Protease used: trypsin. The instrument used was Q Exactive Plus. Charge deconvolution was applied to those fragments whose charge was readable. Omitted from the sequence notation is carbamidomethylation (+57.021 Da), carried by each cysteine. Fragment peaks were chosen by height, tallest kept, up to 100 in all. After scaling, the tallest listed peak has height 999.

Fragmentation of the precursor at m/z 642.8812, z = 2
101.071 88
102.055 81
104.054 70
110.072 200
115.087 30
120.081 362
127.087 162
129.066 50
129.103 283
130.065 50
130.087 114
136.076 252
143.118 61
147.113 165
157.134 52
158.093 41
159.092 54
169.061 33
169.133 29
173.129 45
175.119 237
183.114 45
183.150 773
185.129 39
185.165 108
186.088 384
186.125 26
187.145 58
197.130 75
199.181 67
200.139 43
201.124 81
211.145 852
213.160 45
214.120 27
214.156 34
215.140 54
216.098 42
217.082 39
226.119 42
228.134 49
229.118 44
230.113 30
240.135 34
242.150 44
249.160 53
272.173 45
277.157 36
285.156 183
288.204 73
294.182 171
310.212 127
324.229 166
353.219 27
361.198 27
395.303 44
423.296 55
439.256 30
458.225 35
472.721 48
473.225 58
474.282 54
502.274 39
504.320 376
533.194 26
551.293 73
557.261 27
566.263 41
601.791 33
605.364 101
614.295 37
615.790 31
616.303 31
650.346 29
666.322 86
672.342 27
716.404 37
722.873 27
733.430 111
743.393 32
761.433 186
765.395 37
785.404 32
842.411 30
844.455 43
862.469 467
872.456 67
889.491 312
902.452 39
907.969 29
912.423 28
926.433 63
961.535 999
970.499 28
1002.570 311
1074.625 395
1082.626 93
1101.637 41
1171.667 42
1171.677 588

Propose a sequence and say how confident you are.
LPIVEQTPLFK (high, 99%)

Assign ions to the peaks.
147.113 [y1]; 294.182 [y2]; 504.320 [y4]; 605.364 [y5]; 733.430 [y6]; 862.469 [y7]; 961.535 [y8]; 1074.625 [y9]; 1171.677 [y10]; 211.145 [b2]; 324.229 [b3]; 423.296 [b4]; 129.103 [y1-H2O]; 130.087 [y1-NH3]; 277.157 [y2-NH3]; 716.404 [y6-NH3]; 844.455 [y7-H2O]; 183.150 [a2]; 395.303 [a4]; 185.165 [int IV-CO]; 201.124 [int VE-CO]; 213.160 [int IV]; 229.118 [int VE]; 230.113 [int QT]; 310.212 [int PIV]; 439.256 [int PIVE]; 458.225 [int VEQT]; 101.071 [imm Q]; 102.055 [imm E]; 120.081 [imm F]

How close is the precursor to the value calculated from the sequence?
Error in ppm: -0.8 (calculated m/z 642.8817).

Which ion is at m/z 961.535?
What appears at m/z 961.535 is y8, namely the last 8 residues (VEQTPLFK), charge 1+.

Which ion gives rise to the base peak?
The signal at m/z 961.535 corresponds to y8, namely the last 8 residues (VEQTPLFK), charge 1+.

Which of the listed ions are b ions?
b2, b3 and b4.